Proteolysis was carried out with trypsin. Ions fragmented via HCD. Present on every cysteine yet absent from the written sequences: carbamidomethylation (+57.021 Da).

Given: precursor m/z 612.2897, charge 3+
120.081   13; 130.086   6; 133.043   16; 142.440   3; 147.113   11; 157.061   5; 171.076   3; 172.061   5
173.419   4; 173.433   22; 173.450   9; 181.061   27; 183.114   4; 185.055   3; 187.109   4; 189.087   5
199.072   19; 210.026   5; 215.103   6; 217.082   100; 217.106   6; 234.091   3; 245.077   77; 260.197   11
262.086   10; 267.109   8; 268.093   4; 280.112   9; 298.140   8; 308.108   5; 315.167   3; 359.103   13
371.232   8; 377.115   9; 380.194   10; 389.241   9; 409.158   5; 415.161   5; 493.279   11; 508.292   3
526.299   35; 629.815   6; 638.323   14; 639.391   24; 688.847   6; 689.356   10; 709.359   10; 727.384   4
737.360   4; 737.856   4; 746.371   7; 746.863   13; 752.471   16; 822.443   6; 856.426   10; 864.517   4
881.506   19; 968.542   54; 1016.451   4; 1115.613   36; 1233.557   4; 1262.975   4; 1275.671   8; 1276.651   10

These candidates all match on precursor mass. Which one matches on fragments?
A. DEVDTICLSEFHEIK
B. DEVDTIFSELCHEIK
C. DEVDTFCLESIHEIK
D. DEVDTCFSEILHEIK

Answer: D (DEVDTCFSEILHEIK).

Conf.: near certain
Annotated peaks: imm. F (120.08), y1-NH3 (130.09), imm. C(cam) (133.04), y1 (147.11), int VD-CO (187.11), int VD (215.10), a2 (217.08), int TC-CO (234.09), b2 (245.08), y2 (260.20), int TC (262.09), int HE (267.11), int CF-CO (280.11), int CF (308.11), int DTC-H2O (359.10), y3-H2O (371.23), int DTC (377.12), int LHE (380.19), y3 (389.24), int TCF (409.16), int EILH (493.28), y4-H2O (508.29), y4 (526.30), y10-NH3^2 (629.82), y10^2 (638.32), y5 (639.39), y11^2 (688.85), y12-H2O^2 (737.36), y12-NH3^2 (737.86), y12^2 (746.37), y6 (752.47), y7 (881.51), y8 (968.54), y9 (1115.61)